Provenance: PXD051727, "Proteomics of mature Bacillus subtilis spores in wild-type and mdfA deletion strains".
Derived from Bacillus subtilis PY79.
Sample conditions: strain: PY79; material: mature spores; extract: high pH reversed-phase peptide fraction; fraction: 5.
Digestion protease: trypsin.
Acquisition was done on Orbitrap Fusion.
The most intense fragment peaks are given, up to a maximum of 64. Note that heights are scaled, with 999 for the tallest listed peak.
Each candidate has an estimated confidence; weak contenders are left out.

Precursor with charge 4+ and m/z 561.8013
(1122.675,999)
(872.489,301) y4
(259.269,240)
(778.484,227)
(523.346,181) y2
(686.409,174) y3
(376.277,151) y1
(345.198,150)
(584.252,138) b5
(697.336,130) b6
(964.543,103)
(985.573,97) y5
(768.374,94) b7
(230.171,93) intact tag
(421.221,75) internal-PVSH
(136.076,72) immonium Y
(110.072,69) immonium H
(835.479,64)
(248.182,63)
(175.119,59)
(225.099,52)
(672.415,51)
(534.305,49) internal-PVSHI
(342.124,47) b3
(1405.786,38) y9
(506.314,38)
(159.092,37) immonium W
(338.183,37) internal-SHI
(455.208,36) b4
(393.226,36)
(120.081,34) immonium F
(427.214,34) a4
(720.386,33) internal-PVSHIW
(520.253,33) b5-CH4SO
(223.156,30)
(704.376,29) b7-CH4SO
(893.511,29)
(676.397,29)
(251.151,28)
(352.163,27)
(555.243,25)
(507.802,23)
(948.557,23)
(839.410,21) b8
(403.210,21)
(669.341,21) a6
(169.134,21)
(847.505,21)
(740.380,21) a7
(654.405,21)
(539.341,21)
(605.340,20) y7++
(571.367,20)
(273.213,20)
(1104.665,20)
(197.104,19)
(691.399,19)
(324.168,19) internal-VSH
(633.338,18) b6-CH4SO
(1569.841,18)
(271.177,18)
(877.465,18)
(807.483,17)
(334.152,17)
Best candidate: M(ox)GHIELAAPVSHIWYFK(tmt), 98%
Modified residues: oxidation on M1 and a TMT 6/10/11-plex tag on K17 | Elemental formula: C104[13C]4H159N24[15N]O25S | Precursor mass error: -0.1 ppm | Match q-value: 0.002 | Protein: DNA-directed RNA polymerase subunit beta' (rpoC, P37871) | Location: 92-108 | Measured neutral mass: 2243.176 Da | Residues whose order the peaks leave open: M1-H3, P9-V10, S11-H12